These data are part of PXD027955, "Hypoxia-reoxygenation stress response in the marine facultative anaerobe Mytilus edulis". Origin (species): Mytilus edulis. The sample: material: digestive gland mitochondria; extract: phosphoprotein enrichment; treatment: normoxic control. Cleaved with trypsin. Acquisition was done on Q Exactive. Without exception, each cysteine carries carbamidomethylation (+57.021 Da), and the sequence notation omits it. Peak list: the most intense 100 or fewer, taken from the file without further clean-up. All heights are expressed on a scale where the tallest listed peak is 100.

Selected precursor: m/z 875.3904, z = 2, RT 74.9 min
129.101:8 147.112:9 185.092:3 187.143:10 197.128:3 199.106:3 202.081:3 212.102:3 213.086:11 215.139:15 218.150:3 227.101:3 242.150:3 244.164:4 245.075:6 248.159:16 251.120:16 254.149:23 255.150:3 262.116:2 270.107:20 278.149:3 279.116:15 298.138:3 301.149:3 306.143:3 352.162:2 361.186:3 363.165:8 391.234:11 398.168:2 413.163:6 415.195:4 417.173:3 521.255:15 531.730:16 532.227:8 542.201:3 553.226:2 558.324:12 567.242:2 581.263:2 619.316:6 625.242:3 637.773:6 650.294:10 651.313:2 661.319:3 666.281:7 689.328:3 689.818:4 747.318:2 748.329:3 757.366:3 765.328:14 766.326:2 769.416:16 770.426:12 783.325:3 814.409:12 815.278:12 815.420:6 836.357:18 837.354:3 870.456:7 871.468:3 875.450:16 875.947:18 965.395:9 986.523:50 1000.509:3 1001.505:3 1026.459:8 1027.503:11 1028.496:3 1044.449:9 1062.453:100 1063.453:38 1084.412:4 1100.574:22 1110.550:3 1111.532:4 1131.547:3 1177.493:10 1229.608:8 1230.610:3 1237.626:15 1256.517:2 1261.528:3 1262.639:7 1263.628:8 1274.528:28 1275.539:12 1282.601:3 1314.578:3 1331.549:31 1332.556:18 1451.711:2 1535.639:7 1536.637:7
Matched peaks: 147.112 = y_1 +K, 248.159 = y_2 +T, 521.255 = y_5 +TGD, 650.294 = y_6 +E, 765.328 = y_7 +D, 836.357 = y_8 +A, 965.395 = y_9 +E, 1062.453 = y_10 +P, 531.730 = y_10++, 1274.528 = y_12 +PD, 637.773 = y_12++, 1331.549 = y_13 +G, 666.281 = y_13++, 1535.639 = y_15 +GF, 215.139 = b_2 +IT, 129.101 = y_1-H2O, 747.318 = y_7-H2O, 1044.449 = y_10-H2O, 1256.517 = y_12-H2O, 197.128 = b_2-H2O, 254.149 = b_3-H2O, 187.143 = a_2, 244.164 = a_3, 185.092 = internal PD-CO, 199.106 = internal PE-CO, 213.086 = internal PD, 227.101 = internal PE, 245.075 = internal DE, 262.116 = internal GFG, 270.107 = internal GPD, 298.138 = internal PEA, 306.143 = internal TGF, 363.165 = internal TGFG, 413.163 = internal DPEA, 417.173 = internal FGPD, 625.242 = internal PDPEAD, 255.150 = b_3-H2O isotope, 532.227 = y_10++ isotope, 766.326 = y_7 isotope, 837.354 = y_8 isotope, 1063.453 = y_10 isotope, 1275.539 = y_12 isotope, 1332.556 = y_13 isotope, 1536.637 = y_15 isotope
Candidate: ITGFGPDPEADETGDTK [confident, 99%]
Mods: none
Chemical formula: C74H112N18O31
Bond coverage: 11 of 16
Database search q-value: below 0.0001
Source protein: CSK (MEDL_34443, A0A8S3SHB1)
Location: 636-652
Protein's organism: Mytilus edulis
Precursor neutral mass: 1748.766 Da
Order not shown by the fragments: I1-T2, G3-F4, P6-D7, T13-D15